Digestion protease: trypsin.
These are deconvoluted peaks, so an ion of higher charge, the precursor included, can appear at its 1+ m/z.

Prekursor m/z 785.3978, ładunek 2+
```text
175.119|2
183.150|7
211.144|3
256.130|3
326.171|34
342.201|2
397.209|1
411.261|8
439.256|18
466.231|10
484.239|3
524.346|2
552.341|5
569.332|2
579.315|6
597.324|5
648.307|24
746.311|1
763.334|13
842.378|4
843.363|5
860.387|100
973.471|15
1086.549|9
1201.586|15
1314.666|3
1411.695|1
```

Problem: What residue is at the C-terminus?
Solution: That is arginine (R).

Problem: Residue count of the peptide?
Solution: A total of 15 residues.

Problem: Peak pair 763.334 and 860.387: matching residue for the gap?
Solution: gap=97.053; residue=proline (P); residue mass=97.053

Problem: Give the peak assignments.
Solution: [(175.12, "y1+ +R"), (648.31, "y6+"), (763.33, "y7+ +N(deam)"), (860.39, "y8+ +P"), (973.47, "y9+ +I"), (1086.55, "y10+ +I"), (1201.59, "y11+ +D"), (1314.67, "y12+ +I"), (256.13, "b3+ +SAP"), (484.24, "b5+ +ID"), (597.32, "b6+ +I"), (746.31, "y7-NH3+"), (842.38, "y8-H2O+"), (843.36, "y8-NH3+"), (466.23, "b5-H2O+"), (579.32, "b6-H2O+"), (569.33, "a6+"), (183.15, "internal PI-CO"), (211.14, "internal PI"), (326.17, "internal PID"), (342.20, "internal IDI"), (397.21, "internal APID"), (439.26, "internal PIDI"), (552.34, "internal PIDII")]

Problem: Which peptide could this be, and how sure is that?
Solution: SAPIDIIPN(deam)GSNSQR
Chance of being right: 98%